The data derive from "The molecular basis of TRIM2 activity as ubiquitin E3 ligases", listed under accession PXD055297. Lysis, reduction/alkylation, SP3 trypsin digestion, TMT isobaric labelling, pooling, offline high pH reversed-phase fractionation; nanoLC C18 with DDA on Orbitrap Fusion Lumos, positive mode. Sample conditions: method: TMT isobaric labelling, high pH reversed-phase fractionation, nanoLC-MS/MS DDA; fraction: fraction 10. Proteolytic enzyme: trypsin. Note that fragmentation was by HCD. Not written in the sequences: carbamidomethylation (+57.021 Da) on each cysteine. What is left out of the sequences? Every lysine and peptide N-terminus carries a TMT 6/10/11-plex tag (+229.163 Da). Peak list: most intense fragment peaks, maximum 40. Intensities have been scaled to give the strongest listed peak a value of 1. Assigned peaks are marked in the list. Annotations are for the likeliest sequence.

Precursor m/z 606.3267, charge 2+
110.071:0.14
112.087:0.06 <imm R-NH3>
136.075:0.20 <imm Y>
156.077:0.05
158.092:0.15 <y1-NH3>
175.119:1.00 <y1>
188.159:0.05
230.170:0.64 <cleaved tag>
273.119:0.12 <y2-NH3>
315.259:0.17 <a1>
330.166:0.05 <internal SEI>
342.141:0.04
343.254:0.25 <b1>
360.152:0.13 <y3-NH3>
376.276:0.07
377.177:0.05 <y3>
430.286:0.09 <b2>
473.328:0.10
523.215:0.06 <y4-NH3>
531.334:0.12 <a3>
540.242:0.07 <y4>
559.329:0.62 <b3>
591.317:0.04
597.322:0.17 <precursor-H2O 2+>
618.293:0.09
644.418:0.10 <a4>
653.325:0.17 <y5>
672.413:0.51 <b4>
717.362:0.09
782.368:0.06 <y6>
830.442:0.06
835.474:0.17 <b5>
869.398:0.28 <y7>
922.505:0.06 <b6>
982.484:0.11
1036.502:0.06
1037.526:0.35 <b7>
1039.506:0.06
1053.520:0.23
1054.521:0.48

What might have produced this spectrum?
LSEIYSDR (99%)

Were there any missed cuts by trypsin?
No site was missed.